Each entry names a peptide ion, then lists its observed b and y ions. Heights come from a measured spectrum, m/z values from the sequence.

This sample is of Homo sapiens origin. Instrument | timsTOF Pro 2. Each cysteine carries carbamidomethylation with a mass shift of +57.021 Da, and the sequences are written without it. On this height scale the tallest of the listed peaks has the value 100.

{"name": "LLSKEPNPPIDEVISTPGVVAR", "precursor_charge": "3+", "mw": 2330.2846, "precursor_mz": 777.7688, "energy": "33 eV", "mass_to_charge": [440.250, 488.777, 545.319, 571.345, 598.367, 602.832, 667.354, 668.398, 699.415, 716.888, 773.430, 775.433, 782.441, 786.447, 899.531, 1009.549, 1089.630, 1333.700, 1355.753, 1452.806], "intensity": [67, 33, 41, 40, 10, 67, 10, 45, 34, 46, 11, 15, 34, 100, 89, 11, 12, 11, 24, 10], "ion": ["b8++", "b9++", "b10++", "b5", "y6", "b11++", "b12++", "b6", "y7", "b13++", "b14++", "y15++", "b7", "y8", "y9", "y19++", "b10", "b12", "y13", "y14"]}

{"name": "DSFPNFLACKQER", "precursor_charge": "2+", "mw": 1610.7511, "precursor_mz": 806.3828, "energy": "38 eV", "mass_to_charge": [304.162, 350.135, 432.220, 560.315, 561.230, 708.299, 720.346, 791.383, 892.420, 904.467, 1051.535, 1165.578, 1262.631, 1308.604, 1496.731], "intensity": [76, 16, 56, 15, 32, 19, 69, 37, 54, 54, 100, 56, 90, 37, 32], "ion": ["y2", "b3", "y3", "y4", "b5", "b6", "y5", "y6", "b8", "y7", "y8", "y9", "y10", "b11", "y12"]}

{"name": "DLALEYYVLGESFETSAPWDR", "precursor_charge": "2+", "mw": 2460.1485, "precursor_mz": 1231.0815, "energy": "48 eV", "mass_to_charge": [300.155, 413.239, 542.282, 573.278, 644.315, 705.345, 731.347, 832.395, 868.409, 967.477, 1080.561, 1137.583, 1195.538, 1266.625, 1324.580, 1353.657, 1381.602, 1494.686], "intensity": [91, 96, 19, 100, 49, 23, 43, 92, 70, 40, 45, 45, 28, 81, 43, 47, 96, 51], "ion": ["b3", "b4", "b5", "y4", "y5", "b6", "y6", "y7", "b7", "b8", "b9", "b10", "y10", "b11", "y11", "b12", "y12", "y13"]}

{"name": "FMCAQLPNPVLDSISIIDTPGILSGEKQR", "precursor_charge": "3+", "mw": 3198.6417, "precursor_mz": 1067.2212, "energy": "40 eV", "mass_to_charge": [431.272, 439.147, 510.184, 542.809, 593.333, 638.242, 650.846, 704.369, 707.388, 751.327, 807.446, 817.453, 848.379, 907.505, 962.422, 1071.094, 1084.611, 1119.621, 1176.642, 1225.168, 1281.711, 1300.686, 1345.740, 1381.258, 1386.654, 1413.770, 1461.274, 1473.687], "intensity": [7, 31, 52, 21, 19, 43, 40, 21, 45, 100, 30, 15, 22, 7, 9, 17, 7, 26, 14, 96, 81, 13, 25, 7, 15, 30, 15, 7], "ion": ["y3", "b3", "b4", "y10++", "y11++", "b5", "y12++", "y6", "y13++", "b6", "y15++", "y7", "b7", "y17++", "b8", "y20++", "y10", "y21++", "y22++", "y23++", "y24++", "y12", "y25++", "y26++", "b12", "y13", "y27++", "b13"]}

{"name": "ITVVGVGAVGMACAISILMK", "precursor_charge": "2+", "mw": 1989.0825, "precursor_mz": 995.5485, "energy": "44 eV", "mass_to_charge": [215.139, 278.153, 314.207, 391.237, 413.276, 470.297, 504.321, 569.366, 591.353, 626.387, 697.424, 704.438, 775.475, 796.493, 853.514, 935.505, 984.555, 1006.542, 1137.583, 1194.604, 1286.660, 1293.673, 1364.710, 1421.731, 1486.776, 1520.800, 1577.821], "intensity": [45, 20, 9, 72, 46, 92, 34, 100, 38, 16, 62, 17, 59, 20, 18, 26, 33, 54, 43, 88, 8, 44, 9, 37, 9, 30, 30], "ion": ["b2", "y2", "b3", "y3", "b4", "b5", "y4", "b6", "y5", "b7", "b8", "y6", "y7", "b9", "b10", "y8", "b11", "y9", "y10", "y11", "b14", "y12", "y13", "y14", "b16", "y15", "y16"]}

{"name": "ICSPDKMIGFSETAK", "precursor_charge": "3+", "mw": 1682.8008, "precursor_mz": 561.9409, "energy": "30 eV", "mass_to_charge": [274.122, 319.198, 448.240, 492.247, 535.272, 556.294, 662.334, 682.341, 705.850, 739.362, 785.866, 832.369, 852.446, 983.487, 1111.582, 1226.609, 1323.661], "intensity": [82, 34, 85, 69, 55, 61, 94, 39, 63, 100, 17, 65, 76, 15, 63, 54, 14], "ion": ["b2", "y3", "y4", "y9++", "y5", "y10++", "y12++", "y6", "y13++", "y7", "y14++", "b7", "y8", "y9", "y10", "y11", "y12"]}

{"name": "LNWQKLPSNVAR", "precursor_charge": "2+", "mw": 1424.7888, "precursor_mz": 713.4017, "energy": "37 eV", "mass_to_charge": [345.224, 414.214, 546.299, 643.352, 670.367, 756.436, 783.451, 884.531, 1012.590, 1198.669], "intensity": [45, 20, 35, 100, 25, 39, 24, 42, 21, 21], "ion": ["y3", "b3", "y5", "y6", "b5", "y7", "b6", "y8", "y9", "y10"]}

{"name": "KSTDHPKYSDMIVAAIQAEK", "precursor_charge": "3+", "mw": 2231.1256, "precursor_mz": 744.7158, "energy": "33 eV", "mass_to_charge": [347.193, 397.711, 415.243, 432.209, 471.785, 475.251, 479.243, 522.759, 569.268, 580.273, 588.335, 638.334, 645.793, 659.372, 666.321, 702.335, 730.409, 751.869, 783.913, 787.388, 822.906, 829.478, 832.440, 879.448, 942.562, 943.477, 957.479, 958.483, 1009.007, 1043.517, 1044.511, 1052.523, 1073.602, 1188.629, 1403.662, 1502.731], "intensity": [41, 45, 47, 79, 51, 14, 78, 28, 44, 57, 48, 13, 39, 38, 23, 100, 70, 29, 64, 13, 63, 85, 54, 84, 49, 40, 11, 24, 28, 63, 25, 29, 57, 25, 11, 62], "ion": ["y3", "b7++", "y8++", "b4", "y9++", "y4", "b8++", "b9++", "b5", "b10++", "y5", "y12++", "b11++", "y6", "b6", "b12++", "y7", "b13++", "y14++", "b14++", "b15++", "y8", "y15++", "b16++", "y9", "b17++", "b8", "y17++", "y18++", "b19++", "b9", "y19++", "y10", "y11", "b12", "b13"]}

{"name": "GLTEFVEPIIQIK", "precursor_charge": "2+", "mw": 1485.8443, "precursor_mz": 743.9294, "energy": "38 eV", "mass_to_charge": [260.197, 272.160, 388.255, 401.203, 501.340, 548.271, 614.424, 647.340, 711.476, 776.383, 840.519, 873.435, 939.587, 986.519, 1086.656, 1215.698, 1316.746, 1340.746], "intensity": [29, 62, 62, 17, 20, 40, 20, 40, 47, 19, 74, 9, 100, 29, 43, 21, 8, 22], "ion": ["y2", "b3", "y3", "b4", "y4", "b5", "y5", "b6", "y6", "b7", "y7", "b8", "y8", "b9", "y9", "y10", "y11", "b12"]}